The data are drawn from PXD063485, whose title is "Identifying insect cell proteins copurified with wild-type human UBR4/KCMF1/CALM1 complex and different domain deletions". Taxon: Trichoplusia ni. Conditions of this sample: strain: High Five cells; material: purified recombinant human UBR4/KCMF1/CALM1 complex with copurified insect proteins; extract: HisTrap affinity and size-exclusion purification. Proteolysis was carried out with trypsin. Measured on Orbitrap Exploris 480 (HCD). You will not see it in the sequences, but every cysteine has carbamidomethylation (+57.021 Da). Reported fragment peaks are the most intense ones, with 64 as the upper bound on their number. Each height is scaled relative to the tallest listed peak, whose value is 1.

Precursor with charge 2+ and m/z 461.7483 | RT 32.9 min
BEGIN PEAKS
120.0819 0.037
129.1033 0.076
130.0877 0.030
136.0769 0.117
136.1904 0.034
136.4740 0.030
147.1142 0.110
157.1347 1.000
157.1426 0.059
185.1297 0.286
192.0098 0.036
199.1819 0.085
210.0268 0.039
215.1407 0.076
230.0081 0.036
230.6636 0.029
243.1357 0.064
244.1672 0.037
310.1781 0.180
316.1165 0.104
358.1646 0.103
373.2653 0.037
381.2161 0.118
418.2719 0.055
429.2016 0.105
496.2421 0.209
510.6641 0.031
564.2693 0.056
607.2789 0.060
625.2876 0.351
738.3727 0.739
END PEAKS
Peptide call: ALLEDAYK 99%
Formula: C42H67N9O14 | Precursor mass error: +1.4 ppm | Intensity explained: 86% | Cleavages seen: 6 of 7 | Source protein: Spectrin alpha chain isoform X1 (LOC113494614, A0A7E5VKL6) | Position in protein: 571-578
Peaks accounted for: 129.1033 [y1-H2O]; 130.0877 [y1-NH3]; 136.0769 [imm. Y]; 147.1142 [y1]; 157.1347 [a2]; 185.1297 [b2]; 215.1407 [int LE-CO]; 243.1357 [int LE]; 310.1781 [y2]; 316.1165 [int EDA]; 358.1646 [int LED]; 381.2161 [y3]; 429.2016 [int LEDA]; 496.2421 [y4]; 607.2789 [y5-H2O]; 625.2876 [y5]; 738.3727 [y6]